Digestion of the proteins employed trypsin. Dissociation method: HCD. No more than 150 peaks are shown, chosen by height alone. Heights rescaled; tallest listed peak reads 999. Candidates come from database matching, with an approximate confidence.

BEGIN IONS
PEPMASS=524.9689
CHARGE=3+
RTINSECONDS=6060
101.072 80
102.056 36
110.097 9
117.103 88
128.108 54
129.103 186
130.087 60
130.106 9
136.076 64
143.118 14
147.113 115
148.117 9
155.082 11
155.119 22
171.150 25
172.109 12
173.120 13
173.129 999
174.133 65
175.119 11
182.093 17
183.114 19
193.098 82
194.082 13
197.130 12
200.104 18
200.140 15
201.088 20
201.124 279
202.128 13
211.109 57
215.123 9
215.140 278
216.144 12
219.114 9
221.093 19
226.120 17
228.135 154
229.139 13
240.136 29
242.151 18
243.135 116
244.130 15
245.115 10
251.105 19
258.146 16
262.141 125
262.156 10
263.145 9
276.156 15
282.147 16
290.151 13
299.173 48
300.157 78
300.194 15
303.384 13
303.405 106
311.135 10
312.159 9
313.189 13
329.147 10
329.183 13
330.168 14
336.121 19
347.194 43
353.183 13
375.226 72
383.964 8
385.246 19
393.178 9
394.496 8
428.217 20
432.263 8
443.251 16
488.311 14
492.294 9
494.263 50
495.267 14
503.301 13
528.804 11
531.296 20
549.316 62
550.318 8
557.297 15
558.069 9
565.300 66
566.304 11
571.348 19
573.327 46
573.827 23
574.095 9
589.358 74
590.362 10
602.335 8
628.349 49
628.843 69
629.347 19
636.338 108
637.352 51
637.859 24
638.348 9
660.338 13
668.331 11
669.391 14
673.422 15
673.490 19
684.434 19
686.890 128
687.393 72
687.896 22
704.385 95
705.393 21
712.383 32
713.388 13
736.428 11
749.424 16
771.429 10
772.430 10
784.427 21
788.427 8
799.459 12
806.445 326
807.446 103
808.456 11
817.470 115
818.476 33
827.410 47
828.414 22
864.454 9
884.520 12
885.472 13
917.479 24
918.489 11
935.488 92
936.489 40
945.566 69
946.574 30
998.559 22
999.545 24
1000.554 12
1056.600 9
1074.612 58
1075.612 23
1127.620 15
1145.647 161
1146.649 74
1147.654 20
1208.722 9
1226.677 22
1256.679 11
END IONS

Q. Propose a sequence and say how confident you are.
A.
1) TVVQAEKLDTLLDK	99%

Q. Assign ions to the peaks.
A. imm(Q) (101.072); imm(E) (102.056); y1-H2O (129.103); y1-NH3 (130.087); y1-H2O isotope (130.106); y1 (147.113); y1 isotope (148.117); internal QA-CO (172.109); a2 (173.129); a2 isotope (174.133); b2-H2O (183.114); internal TL-H2O (197.130); internal QA (200.104); internal VQ-CO (200.140); internal AE (201.088); b2 (201.124); b2 isotope (202.128); internal TL (215.140); internal TL isotope (216.144); internal VQ (228.135); internal VQ isotope (229.139); internal EK-H2O (240.136); y2-H2O (244.130); y2-NH3 (245.115); internal EK (258.146); y2 (262.141); y2 isotope (263.145); internal VQA (299.173); b3 (300.194); internal QAE-H2O (311.135); internal LDT-H2O (312.159); internal QAE (329.147); internal AEK (329.183); internal LDT (330.168); y3 (375.226); internal VQAE (428.217); internal LDTL (443.251); y4 (488.311); y9-H2O++ (528.804); y5-H2O (571.348); y10++ (573.327); y10++ isotope (573.827); y5 (589.358); y5 isotope (590.362); y11-H2O++ (628.349); y11-NH3++ (628.843); y11-NH3++ isotope (629.347); y11++ (637.352); y11++ isotope (637.859); y12++ (686.890); y12++ isotope (687.393); y12++ 2nd isotope (687.896); y6 (704.385); y6 isotope (705.393); y13++ (736.428); y7-H2O (799.459); y7 (817.470); y7 isotope (818.476); y8 (945.566); y8 isotope (946.574); y9-H2O (1056.600); y9 (1074.612); y9 isotope (1075.612); y10 (1145.647); y10 isotope (1146.649); y10 2nd isotope (1147.654); y11-NH3 (1256.679)

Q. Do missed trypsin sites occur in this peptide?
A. The missed-cleavage count is 1, with no cut after K7.